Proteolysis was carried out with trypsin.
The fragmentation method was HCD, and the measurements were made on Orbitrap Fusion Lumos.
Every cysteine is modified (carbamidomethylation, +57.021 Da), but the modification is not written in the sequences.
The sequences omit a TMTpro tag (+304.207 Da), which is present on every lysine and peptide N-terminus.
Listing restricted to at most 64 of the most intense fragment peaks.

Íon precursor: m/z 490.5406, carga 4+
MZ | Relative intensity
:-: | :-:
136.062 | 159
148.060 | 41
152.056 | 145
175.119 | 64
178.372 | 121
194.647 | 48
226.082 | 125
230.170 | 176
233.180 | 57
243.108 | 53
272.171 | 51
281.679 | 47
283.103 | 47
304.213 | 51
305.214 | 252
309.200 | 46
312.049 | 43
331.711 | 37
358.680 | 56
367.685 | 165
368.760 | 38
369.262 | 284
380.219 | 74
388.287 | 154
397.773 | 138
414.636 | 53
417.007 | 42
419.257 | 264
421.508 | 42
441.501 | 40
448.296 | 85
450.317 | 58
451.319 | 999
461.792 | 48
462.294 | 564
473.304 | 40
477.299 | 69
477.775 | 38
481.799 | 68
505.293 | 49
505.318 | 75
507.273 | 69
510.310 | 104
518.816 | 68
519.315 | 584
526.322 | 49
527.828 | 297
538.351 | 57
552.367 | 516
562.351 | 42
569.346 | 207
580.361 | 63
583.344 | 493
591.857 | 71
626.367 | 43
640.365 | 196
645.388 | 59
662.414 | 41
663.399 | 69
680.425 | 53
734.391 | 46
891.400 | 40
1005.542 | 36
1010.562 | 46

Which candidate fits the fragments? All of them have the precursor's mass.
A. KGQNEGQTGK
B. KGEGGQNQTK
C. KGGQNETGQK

Result: B, KGEGGQNQTK.

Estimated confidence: almost certain
Marked peaks:
mz,ion
243.108,internal-QN
305.214,tag ion
331.711,y3-H2O++
369.262,b1++
397.773,b2++
451.319,y1+
462.294,b3++
481.799,b4-H2O++
510.310,b5-H2O++
519.315,b5++
552.367,y2+
583.344,b6++
640.365,b7++
662.414,y3-H2O+
663.399,y3-NH3+
680.425,y3+